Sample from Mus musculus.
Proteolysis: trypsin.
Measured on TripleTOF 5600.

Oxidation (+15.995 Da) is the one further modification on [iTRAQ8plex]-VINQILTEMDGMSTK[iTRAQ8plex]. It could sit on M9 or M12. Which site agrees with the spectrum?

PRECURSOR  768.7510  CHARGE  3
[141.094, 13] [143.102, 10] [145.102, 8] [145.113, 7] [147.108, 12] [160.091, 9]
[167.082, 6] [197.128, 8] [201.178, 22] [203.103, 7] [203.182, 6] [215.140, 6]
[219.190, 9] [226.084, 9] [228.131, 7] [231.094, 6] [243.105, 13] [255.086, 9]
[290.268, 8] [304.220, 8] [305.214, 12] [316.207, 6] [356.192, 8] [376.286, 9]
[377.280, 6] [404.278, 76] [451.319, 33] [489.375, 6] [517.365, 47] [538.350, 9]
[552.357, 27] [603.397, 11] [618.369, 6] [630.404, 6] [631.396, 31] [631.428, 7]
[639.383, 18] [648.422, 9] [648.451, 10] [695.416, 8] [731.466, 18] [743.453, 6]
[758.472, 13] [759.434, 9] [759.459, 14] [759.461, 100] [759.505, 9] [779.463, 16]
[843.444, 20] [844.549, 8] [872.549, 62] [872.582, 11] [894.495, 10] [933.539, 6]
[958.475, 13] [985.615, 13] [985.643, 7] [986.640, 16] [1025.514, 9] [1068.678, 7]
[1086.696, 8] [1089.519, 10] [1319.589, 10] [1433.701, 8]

The site of modification is M12; the peptide is [iTRAQ8plex]-VINQILTEMDGM[Oxidation]STK[iTRAQ8plex]. M12, not M9, is consistent with y5 at 843.444 and y6 at 958.475.

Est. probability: 99%
Ion assignments: {"internal-TE-CO": 203.103, "internal-IN": 228.131, "internal-TE": 231.094, "internal-NQ": 243.105, "internal-INQ": 356.192, "a1": 376.286, "b1": 404.278, "y1": 451.319, "a2": 489.375, "b2": 517.365, "y2": 552.357, "a3": 603.397, "b3": 631.396, "y3": 639.383, "a4": 731.466, "b4": 759.461, "y5": 843.444, "a5": 844.549, "b5": 872.549, "y6": 958.475, "b6": 985.643, "y7-CH4SO": 1025.514, "b7-H2O": 1068.678, "b7": 1086.696, "y7": 1089.519, "y9": 1319.589}